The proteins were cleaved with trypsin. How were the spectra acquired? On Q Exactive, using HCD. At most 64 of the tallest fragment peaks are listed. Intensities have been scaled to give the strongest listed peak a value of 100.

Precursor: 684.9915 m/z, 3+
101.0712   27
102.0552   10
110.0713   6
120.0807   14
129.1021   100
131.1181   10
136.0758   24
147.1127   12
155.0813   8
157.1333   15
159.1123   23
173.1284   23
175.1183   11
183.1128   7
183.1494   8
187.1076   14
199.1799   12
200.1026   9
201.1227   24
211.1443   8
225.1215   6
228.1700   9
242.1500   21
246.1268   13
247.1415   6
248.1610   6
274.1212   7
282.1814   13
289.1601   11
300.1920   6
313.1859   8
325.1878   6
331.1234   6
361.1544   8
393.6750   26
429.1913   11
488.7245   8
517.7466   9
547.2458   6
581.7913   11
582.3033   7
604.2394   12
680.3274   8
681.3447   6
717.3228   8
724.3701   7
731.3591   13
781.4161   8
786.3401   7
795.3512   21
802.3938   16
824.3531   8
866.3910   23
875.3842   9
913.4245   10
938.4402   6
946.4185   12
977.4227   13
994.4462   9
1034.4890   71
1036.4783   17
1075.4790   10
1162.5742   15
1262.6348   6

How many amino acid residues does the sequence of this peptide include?
Residue count: 19.

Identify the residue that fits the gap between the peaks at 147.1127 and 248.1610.
Peak-to-peak difference 101.0483; matches threonine (T), residue mass 101.0477.

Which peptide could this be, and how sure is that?
C[Carbamidomethyl]LSENISAAIQAN[Deamidated]GEM[Oxidation]VTK
Assignment confidence: high

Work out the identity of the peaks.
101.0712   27 immonium Q
102.0552   10 immonium E
110.0713   6 unknown
120.0807   14 unknown
129.1021   100 y1-H2O
131.1181   10 unknown
136.0758   24 unknown
147.1127   12 y1
155.0813   8 unknown
157.1333   15 unknown
159.1123   23 unknown
173.1284   23 unknown
175.1183   11 unknown
183.1128   7 unknown
183.1494   8 unknown
187.1076   14 unknown
199.1799   12 unknown
200.1026   9 unknown
201.1227   24 unknown
211.1443   8 unknown
225.1215   6 unknown
228.1700   9 unknown
242.1500   21 unknown
246.1268   13 a2
247.1415   6 unknown
248.1610   6 y2
274.1212   7 b2
282.1814   13 unknown
289.1601   11 unknown
300.1920   6 unknown
313.1859   8 int. AIQ
325.1878   6 unknown
331.1234   6 int. SEN
361.1544   8 b3
393.6750   26 unknown
429.1913   11 unknown
488.7245   8 y9-H2O++
517.7466   9 unknown
547.2458   6 unknown
581.7913   11 unknown
582.3033   7 unknown
604.2394   12 b5
680.3274   8 y6
681.3447   6 unknown
717.3228   8 b6
724.3701   7 unknown
731.3591   13 y7-CH4SO
781.4161   8 unknown
786.3401   7 b7-H2O
795.3512   21 y7
802.3938   16 y8-CH4SO
824.3531   8 unknown
866.3910   23 y8
875.3842   9 b8
913.4245   10 unknown
938.4402   6 y18-NH3++
946.4185   12 b9
977.4227   13 y9-NH3
994.4462   9 y9
1034.4890   71 unknown
1036.4783   17 unknown
1075.4790   10 unknown
1162.5742   15 unknown
1262.6348   6 unknown